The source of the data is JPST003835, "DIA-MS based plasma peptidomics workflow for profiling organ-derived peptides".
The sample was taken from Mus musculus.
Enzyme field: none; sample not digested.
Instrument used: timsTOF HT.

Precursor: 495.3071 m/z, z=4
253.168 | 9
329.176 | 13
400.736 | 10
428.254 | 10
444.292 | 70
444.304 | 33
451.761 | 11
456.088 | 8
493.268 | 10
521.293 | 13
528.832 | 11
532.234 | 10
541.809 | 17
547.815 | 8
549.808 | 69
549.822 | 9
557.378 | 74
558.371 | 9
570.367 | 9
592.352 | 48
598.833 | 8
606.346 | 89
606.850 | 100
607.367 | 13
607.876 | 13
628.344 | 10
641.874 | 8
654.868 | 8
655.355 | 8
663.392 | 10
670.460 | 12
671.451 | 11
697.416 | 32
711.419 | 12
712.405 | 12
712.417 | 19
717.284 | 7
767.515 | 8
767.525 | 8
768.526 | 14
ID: ARRSKAEELGLPILGVLR, probability 0.90
PTMs: none | Elemental formula: C87H156N28O24 | Error: +7.4 ppm | Explained intensity: 53% | Cleavages seen: 6 of 17 | Residues whose order the peaks leave open: A1-L9, G15-R18
Ion assignments:
y4: 444.29
b9++: 521.29
b10++: 549.81
y5: 557.38
b11++: 606.35
b11++ M+1: 606.85
b12++: 654.87
y6: 670.46
b13++: 711.42
y7: 767.52